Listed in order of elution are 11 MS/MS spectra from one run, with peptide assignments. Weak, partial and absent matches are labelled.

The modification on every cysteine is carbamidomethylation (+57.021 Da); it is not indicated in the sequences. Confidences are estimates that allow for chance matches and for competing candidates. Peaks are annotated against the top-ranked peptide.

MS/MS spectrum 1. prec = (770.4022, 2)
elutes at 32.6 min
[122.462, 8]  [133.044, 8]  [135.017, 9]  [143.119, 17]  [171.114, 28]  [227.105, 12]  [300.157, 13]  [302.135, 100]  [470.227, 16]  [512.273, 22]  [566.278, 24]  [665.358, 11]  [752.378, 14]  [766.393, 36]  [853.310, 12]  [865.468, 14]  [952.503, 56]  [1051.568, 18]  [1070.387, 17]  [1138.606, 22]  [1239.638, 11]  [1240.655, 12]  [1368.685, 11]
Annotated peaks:
y6 566.28
y7 +V 665.36
y8 +T 766.39
y9 +V 865.47
y10 +S 952.50
y11 +V 1051.57
y12 +S 1138.61
y13 +T 1239.64
y14 +E 1368.69
b2 +VA 171.11
b3 +E 300.16
b5-H2O 470.23
a2 143.12
int. AET 302.14
Putative peptide: VAETSVSVTVGSSTSK as its M+1 isotope
ID confidence: confident

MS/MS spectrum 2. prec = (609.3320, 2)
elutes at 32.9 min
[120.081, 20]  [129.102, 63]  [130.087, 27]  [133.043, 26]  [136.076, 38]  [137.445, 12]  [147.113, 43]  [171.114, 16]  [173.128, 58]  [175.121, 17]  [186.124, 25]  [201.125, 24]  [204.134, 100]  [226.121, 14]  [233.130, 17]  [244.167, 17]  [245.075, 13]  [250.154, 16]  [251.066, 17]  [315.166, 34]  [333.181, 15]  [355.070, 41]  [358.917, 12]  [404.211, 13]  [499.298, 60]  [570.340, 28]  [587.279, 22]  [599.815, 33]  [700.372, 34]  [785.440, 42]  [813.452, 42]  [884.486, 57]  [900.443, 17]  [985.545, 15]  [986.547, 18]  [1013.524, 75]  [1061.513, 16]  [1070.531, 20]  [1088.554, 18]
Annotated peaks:
y1 +K 147.11
y2 +G 204.13
y3 +E 333.18
y4 +A 404.21
b2 +IS 201.13
b5 +RDD 587.28
b6 +L 700.37
b7 +L 813.45
b8 +A 884.49
b9 +E 1013.52
b10 +G 1070.53
y1-H2O 129.10
y1-NH3 130.09
y2-H2O 186.12
y3-H2O 315.17
a2 173.13
parent-H2O++ 599.82
Putative peptide: ISRDDLLAEGK as its M+1 isotope
ID confidence: confident

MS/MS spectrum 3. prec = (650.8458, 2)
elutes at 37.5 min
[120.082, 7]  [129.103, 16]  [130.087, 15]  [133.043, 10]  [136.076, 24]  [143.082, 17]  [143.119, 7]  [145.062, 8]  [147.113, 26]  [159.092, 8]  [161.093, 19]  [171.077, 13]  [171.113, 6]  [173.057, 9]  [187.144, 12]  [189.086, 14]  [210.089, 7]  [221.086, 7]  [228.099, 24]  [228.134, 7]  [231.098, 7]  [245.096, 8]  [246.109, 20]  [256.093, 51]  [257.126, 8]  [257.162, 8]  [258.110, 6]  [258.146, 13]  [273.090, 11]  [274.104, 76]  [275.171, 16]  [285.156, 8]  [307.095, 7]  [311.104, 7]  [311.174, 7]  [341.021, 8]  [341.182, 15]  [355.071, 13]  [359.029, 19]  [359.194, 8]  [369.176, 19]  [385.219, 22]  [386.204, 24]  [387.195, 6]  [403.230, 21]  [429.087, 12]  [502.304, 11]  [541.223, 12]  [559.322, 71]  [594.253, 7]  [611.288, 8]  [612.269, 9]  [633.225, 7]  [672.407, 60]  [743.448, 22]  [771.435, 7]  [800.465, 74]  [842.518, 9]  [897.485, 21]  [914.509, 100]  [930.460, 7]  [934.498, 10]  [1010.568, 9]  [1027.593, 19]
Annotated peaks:
y1 +K 147.11
y2 +Q 275.17
y3 +Q 403.23
y4 +V 502.30
y5 +G 559.32
y6 +L 672.41
y7 +A 743.45
y8 +G 800.47
y9 +N 914.51
y10 +L 1027.59
b2 +DG 173.06
b3 +T 274.10
b4 +L 387.20
y1-H2O 129.10
y1-NH3 130.09
y2-H2O 257.16
y2-NH3 258.15
y3-H2O 385.22
y3-NH3 386.20
y9-NH3 897.49
y10-NH3 1010.57
b3-H2O 256.09
b4-H2O 369.18
b6-NH3 541.22
b7-H2O 611.29
b7-NH3 612.27
a2 145.06
a3 246.11
a4 359.19
int. LG-CO 143.12
int. LG 171.11
int. LN 228.13
int. QQ 257.13
int. LNG 285.16
Putative peptide: DGTLNGALGVQQK
ID confidence: confident

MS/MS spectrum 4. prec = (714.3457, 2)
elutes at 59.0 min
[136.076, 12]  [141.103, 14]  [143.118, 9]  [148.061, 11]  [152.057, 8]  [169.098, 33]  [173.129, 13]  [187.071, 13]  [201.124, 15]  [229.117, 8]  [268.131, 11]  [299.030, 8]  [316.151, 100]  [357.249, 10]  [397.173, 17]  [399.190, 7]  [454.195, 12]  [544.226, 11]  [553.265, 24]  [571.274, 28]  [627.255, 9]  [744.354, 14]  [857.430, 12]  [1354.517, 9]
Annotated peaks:
y1 +E 148.06
y3 +PA 316.15
y6 +PGT 571.27
b2 +VT 201.12
b8 857.43
y4-H2O 399.19
y6-H2O 553.27
a2 173.13
int. PA-CO 141.10
int. PA 169.10
int. GE 187.07
Putative peptide: VTIDGEELPGTPAE
ID confidence: fairly confident

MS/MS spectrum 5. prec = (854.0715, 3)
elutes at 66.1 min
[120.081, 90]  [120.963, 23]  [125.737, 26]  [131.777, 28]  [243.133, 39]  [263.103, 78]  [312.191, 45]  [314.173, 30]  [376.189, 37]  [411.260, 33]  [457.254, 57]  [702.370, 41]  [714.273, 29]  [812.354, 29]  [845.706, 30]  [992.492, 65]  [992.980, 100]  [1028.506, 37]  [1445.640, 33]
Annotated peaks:
y6 702.37
y8 +YY 1028.51
y12 1445.64
y17++ 992.49
b2 +FD 263.10
b3 +L 376.19
int. LEA 314.17
imm(F) 120.08
Putative peptide: FDLEAPTIVQTDNSYYALM(ox)SHK as its M+1 isotope
ID confidence: leaning
Also possible: FDLEAPTIVQ(deam)TDNSYYALM(ox)SHK (doubtful)

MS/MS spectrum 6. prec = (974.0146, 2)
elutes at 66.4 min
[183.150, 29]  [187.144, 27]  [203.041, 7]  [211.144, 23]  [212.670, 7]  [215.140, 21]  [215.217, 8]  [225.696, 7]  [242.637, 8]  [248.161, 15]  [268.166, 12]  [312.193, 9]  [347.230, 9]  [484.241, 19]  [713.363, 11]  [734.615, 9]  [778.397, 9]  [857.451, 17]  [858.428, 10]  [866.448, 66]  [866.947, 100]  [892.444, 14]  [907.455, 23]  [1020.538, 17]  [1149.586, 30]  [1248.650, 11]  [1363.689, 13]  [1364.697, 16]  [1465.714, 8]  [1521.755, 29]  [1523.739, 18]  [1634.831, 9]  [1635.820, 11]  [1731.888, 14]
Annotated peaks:
y2 +TK 248.16
y3 +V 347.23
y8 907.46
y9 +I 1020.54
y10 +E 1149.59
y11 +V 1248.65
y12 +D 1363.69
y14 +GT 1521.76
y15 +L 1634.83
y16 +P 1731.89
y16++ 866.45
b2 +TL 215.14
b3 +P 312.19
y16-H2O++ 857.45
a2 187.14
int. LP-CO 183.15
int. LP 211.14
int. PLG 268.17
int. PLGTD 484.24
y16++ 13C 866.95
y12 13C 1364.70
Putative peptide: TLPLGTDVEIECTGLVTK as its M+1 isotope
ID confidence: confident

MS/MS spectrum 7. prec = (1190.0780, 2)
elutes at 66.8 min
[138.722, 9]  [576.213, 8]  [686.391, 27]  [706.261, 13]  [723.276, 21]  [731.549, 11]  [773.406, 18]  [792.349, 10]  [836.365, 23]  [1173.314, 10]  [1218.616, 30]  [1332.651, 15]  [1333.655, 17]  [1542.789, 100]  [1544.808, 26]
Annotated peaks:
y6 686.39
y7 +S 773.41
y11 1218.62
y12 +N 1332.65
y14 +PL 1542.79
b6 576.21
b7 +F 723.28
b8 +I 836.37
b7-NH3 706.26
y12 13C 1333.66
Putative peptide: DGAGQM(ox)FIPLNPNAYSPNTLNK as its M+1 isotope
ID confidence: fairly confident

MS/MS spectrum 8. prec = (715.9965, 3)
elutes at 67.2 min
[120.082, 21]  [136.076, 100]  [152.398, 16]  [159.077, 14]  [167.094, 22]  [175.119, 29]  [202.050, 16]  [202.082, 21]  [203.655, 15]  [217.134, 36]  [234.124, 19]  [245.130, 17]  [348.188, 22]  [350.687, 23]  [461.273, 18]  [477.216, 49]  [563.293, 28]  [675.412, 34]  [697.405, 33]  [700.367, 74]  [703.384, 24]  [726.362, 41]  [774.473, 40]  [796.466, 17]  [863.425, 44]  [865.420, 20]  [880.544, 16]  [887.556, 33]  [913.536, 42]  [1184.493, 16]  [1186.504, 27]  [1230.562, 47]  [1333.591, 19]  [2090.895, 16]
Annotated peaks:
y1 +R 175.12
y6 700.37
y6++ 350.69
y7 +Y 863.43
y9++ +YV 563.29
a2 234.12
imm(F) 120.08
imm(Y) 136.08
Putative peptide: NFGEIGDASEYVYPEGLER as its M+1 isotope
ID confidence: tentative

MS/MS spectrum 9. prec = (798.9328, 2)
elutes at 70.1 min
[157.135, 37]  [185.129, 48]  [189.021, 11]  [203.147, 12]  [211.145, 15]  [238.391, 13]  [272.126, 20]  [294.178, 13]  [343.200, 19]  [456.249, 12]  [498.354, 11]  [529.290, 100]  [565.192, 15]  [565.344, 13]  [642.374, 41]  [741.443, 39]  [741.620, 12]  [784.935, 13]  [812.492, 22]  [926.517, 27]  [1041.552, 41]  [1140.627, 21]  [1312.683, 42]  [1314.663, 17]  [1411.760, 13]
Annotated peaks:
y4 529.29
y5 +L 642.37
y6 +V 741.44
y7 +A 812.49
y8 +N 926.52
y9 +D 1041.55
y10 +V 1140.63
y12 +GD 1312.68
y13 +V 1411.76
b2 +AL 185.13
b5 +VGD 456.25
a2 157.14
int. LP 211.15
int. VGD 272.13
Putative peptide: ALVGDVDNAVLPAWR as its M+1 isotope
ID confidence: confident

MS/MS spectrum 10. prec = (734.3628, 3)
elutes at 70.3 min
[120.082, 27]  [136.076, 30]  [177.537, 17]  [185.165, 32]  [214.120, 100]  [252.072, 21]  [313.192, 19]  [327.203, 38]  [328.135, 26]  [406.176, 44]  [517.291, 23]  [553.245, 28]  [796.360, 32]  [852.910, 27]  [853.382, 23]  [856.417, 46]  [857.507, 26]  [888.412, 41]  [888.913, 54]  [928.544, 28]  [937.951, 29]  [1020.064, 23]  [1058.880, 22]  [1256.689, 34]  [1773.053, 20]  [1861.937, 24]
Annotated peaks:
y4 517.29
y14++ 796.36
y15++ +L 852.91
y16++ +A 888.41
y17++ +V 937.95
b2 +VN 214.12
b3 +L 327.20
y16-CH4SO++ 856.42
b18-CH4SO 1861.94
imm(F) 120.08
y16++ 13C 888.91
Putative peptide: VNLVALGINNGM(ox)FDSTLQEK with a sodium ion in place of a proton (+21.982 Da); the site is not settled
ID confidence: tentative

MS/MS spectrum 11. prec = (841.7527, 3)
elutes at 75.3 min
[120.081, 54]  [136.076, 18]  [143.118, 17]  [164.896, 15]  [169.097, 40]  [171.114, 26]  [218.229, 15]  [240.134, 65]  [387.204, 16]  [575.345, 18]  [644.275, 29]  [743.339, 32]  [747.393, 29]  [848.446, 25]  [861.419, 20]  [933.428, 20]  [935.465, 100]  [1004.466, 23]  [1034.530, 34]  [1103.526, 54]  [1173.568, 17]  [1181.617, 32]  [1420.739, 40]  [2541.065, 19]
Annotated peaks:
y5 575.35
y7 +GD 747.39
y8 +T 848.45
y9 +S 935.47
y10 +V 1034.53
y11 +F 1181.62
y14 +PAA 1420.74
b2 +AV 171.11
b9 933.43
b10 +A 1004.47
b11 +V 1103.53
a2 143.12
int. PA 169.10
int. PAA 240.13
int. VW(kyn)P 387.20
imm(F) 120.08
Putative peptide: AVW(kyn)PGDM(ox)GVAVPAAFVSTGDLESVK
ID confidence: doubtful
Also possible: AVW(kyn)P(ox)GDMGVAVPAAFVSTGDLESVK (doubtful)

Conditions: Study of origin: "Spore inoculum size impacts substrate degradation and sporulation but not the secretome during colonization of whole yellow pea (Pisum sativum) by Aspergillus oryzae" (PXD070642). Organisms in this study: Lathyrus oleraceus and Aspergillus oryzae RIB40. Aqueous extracts of colonized peas; SDC lysis, TCEP/CAA reduction-alkylation, Lys-C/trypsin digestion, C18 cleanup; nanoLC C18 85 min gradient, Orbitrap Exploris 480 DDA HCD, technical triplicates. Sample details: material: aqueous extract of colonized pea; time: 7 days; medium: whole yellow pea (solid-state fermentation). Protease: trypsin. Data were collected on Orbitrap Exploris 480.